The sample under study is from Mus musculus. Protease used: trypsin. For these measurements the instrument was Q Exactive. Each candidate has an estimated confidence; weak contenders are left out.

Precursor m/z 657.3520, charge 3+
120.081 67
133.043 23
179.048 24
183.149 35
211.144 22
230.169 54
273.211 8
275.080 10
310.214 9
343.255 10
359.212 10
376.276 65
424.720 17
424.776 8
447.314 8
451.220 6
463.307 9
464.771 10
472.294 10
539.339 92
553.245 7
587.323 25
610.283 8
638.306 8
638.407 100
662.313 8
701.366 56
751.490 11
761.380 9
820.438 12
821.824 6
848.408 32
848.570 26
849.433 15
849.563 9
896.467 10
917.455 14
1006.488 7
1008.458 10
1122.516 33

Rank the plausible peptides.
[+229.1629]-ELDNFC[+57.0215]NPIVYK[+229.1629]
P(correct): 99%

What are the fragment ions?
638.407 is y3 | 539.339 is y2 | 120.081 is Imm-F | 376.276 is y1 | 701.366 is b4 | 230.169 is whole tag | 183.149 is int PI-CO | 1122.516 is b7 | 587.323 is b3 | 133.043 is Imm-C(cam) | 211.144 is int PI | 751.490 is y4 | 1008.458 is b6 | 275.080 is int C[+57.0215]N | 472.294 is b2 | 359.212 is b1 | 310.214 is int PIV | 424.776 is y5²⁺